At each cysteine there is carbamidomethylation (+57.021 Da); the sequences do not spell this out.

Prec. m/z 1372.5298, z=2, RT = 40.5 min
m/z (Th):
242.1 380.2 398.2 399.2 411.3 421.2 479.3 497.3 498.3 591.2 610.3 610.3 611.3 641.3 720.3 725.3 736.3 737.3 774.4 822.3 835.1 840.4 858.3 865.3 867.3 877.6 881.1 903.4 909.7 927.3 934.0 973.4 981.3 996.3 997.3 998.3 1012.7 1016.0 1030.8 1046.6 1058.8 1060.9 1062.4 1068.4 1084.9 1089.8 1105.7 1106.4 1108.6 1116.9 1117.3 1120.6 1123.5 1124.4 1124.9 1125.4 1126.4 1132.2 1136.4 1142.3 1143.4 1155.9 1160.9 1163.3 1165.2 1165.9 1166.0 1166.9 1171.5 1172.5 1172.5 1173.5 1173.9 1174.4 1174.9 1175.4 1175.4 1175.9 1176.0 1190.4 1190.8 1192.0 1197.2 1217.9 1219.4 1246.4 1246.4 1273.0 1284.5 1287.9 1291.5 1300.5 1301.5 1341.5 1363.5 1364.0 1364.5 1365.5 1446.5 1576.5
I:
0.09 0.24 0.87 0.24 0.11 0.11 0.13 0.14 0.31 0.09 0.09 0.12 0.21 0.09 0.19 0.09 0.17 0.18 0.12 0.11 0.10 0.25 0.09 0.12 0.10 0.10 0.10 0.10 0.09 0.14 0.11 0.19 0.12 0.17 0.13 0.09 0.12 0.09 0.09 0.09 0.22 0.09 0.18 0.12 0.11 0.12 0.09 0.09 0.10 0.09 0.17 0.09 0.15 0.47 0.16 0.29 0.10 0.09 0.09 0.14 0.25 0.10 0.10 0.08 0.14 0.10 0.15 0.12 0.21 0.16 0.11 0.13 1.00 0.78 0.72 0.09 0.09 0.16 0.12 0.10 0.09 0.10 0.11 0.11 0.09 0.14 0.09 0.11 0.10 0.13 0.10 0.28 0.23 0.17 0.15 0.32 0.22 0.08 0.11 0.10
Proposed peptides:
1) TGEGMDEM[Oxidation]EFTEAESNMNDLVSEY, probable, 90%
2) TGEGM[Oxidation]DEMEFTEAESNMNDLVSEY, outside chance, 10%
These differ only in where the modification sits.
PTMs: oxidation on M8
Formula: C111H166N26O49S3
Calculated mass: 2743.0459 Da
Mass error: -0.3 ppm
Explained intensity: 24%
Backbone bonds with an ion: 11 of 23
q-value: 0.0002
Precursor neutral mass: 2743.045 Da
Residues whose order the peaks leave open: T1-D6, T11-A13, S15-N18, S22-Y24
Fragment ions, taking the likeliest candidate: 380.2 y3-H2O+, 398.2 y3+, 399.2 y3+ isotope, 497.3 y4+, 591.2 b6+, 610.3 y5+, 720.3 b7+, 725.3 y6+, 822.3 y7-NH3+, 867.3 b8+, 996.3 b9+, 997.3 b9+ isotope, 1143.4 b10+, 1171.5 y10+, 1172.5 y10+ isotope, 1300.5 y11+, 1301.5 y11+ isotope, 1364.0 p-H2O++

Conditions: The specimen is from Homo sapiens. The sample: material: neural retina; clinical group: healthy (no visual impairment). For digestion, chymotrypsin was used. Instrument = timsTOF Pro 2. Fragment masses are of low resolution, good to about 0.5 m/z.